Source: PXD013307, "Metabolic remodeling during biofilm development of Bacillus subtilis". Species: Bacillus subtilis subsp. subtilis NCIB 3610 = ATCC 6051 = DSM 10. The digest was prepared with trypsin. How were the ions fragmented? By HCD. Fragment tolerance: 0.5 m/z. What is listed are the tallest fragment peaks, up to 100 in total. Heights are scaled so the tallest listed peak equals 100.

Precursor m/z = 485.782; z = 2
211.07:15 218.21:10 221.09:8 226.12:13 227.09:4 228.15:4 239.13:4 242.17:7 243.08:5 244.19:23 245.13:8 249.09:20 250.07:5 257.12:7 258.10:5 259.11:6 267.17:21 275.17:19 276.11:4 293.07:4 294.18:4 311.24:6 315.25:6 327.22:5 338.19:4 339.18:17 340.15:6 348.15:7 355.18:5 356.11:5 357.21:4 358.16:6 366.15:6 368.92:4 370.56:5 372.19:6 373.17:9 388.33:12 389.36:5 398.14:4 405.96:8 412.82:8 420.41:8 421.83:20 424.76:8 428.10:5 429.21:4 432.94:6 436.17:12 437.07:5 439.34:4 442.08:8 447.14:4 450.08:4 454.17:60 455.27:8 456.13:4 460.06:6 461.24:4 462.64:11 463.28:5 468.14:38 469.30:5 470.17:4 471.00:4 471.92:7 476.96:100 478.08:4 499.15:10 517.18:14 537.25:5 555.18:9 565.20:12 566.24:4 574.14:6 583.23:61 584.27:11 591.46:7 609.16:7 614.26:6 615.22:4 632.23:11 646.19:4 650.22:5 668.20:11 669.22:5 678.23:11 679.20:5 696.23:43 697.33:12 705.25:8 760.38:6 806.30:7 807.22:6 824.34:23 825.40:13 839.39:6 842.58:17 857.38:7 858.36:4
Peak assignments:
- 476.96: precursor-18^2
- 454.17: b4
- 824.34: b7
- 339.18: b3
- 211.07: b2
- 517.18: y4
- 825.40: b7 isotope
- 436.17: b4-18
- 678.23: b6-17
- 632.23: y5
- 412.82: b7^2
- 455.27: b4 isotope
- 857.38: y7
- 311.24: a3
- 839.39: y7-18
- 760.38: y6
- 614.26: y5-18
- 679.20: b6-17 isotope
- 276.11: y2
- 858.36: y7 isotope
Peptide call: LPQDIKEK (probable)
Modified residues: none
Matched intensity: 32%
Cleavages seen: 6 of 7